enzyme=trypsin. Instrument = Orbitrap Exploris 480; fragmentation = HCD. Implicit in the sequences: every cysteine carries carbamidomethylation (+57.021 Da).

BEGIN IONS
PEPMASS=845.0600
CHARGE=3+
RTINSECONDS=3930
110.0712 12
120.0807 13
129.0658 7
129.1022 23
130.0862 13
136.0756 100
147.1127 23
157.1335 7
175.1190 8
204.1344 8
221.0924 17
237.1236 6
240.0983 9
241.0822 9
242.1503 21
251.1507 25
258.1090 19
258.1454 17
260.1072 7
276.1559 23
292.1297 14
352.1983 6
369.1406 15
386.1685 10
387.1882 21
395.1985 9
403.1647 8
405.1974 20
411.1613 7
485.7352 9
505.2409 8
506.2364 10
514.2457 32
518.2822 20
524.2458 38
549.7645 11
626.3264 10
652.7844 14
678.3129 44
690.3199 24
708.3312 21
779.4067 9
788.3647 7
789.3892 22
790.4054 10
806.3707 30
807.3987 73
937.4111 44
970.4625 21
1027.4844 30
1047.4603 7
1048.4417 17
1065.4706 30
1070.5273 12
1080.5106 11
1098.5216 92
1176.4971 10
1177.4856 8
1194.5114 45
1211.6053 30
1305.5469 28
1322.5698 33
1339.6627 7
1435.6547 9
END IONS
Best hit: LHTGDPSVYGAIQEQMQCLEEK, probability 99%
Elemental formula: C107H169N29O38S2
Explained intensity: 93%
Backbone bonds with an ion: 18 of 21
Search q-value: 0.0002
Residues the ladder does not order: L1-H2, G4-D5, P6-S7
Assignments: 110.0712 immonium H, 129.0658 internal GA, 129.1022 y1-H2O, 130.0862 y1-NH3, 136.0756 immonium Y, 147.1127 y1, 221.0924 internal YG, 240.0983 internal QE-H2O, 242.1503 internal IQ, 251.1507 b2, 258.1090 internal QE, 258.1454 y2-H2O, 260.1072 internal QM, 276.1559 y2, 292.1297 internal YGA, 352.1983 b3, 386.1685 internal QEQ, 387.1882 y3-H2O, 395.1985 b8-H2O++, 403.1647 internal CLE, 405.1974 y3, 411.1613 internal HTGD, 485.7352 b9++, 505.2409 b10-H2O++, 506.2364 b5-H2O, 514.2457 b10++, 518.2822 y4, 524.2458 b5, 549.7645 b11++, 652.7844 y10-H2O++, 678.3129 y5, 690.3199 b7-H2O, 708.3312 b7, 779.4067 a8, 788.3647 y6-H2O, 789.3892 b8-H2O, 806.3707 y6, 807.3987 b8, 937.4111 y7, 970.4625 b9, 1027.4844 b10, 1047.4603 y8-H2O, 1048.4417 y8-NH3, 1065.4706 y8, 1070.5273 a11, 1080.5106 b11-H2O, 1098.5216 b11, 1176.4971 y9-H2O, 1177.4856 y9-NH3, 1194.5114 y9, 1211.6053 b12, 1305.5469 y10-NH3, 1322.5698 y10, 1339.6627 b13, 1435.6547 y11